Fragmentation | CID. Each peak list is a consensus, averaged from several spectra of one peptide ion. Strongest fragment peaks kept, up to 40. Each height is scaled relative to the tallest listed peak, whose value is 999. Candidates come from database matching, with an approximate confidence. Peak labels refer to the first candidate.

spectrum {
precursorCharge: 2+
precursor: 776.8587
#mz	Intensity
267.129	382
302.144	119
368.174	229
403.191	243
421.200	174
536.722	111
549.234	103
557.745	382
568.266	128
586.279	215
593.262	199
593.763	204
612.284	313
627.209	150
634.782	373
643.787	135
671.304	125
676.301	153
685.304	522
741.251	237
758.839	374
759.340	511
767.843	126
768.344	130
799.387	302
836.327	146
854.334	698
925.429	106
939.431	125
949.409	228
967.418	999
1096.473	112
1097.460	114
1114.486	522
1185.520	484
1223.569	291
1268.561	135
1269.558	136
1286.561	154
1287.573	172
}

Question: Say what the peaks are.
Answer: 967.418 b8; 854.334 b7; 685.304 b12-H2O++; 1114.486 b9; 1185.520 b10; 557.745 b9++; 267.129 y2; 634.782 b11-H2O++; 612.284 y10++; 1223.569 y10; 741.251 b6; 368.174 y3; 949.409 b8-H2O; 586.279 y5; 593.763 b10++ isotope; 593.262 b10++; 421.200 y4-H2O; 1287.573 b11 isotope; 1286.561 b11; 627.209 b5; 836.327 b7-H2O; 1269.558 b11-H2O isotope; 643.787 b11++; 1268.561 b11-H2O; 768.344 parent-H2O++ isotope; 568.266 y5-H2O; 767.843 parent-H2O++; 939.431 a8; 1097.460 b9-NH3; 1096.473 b9-H2O; 549.234 b9-NH3++

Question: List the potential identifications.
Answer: EEAC[+57.0215]HNLLFATTF
Match probability: 0.99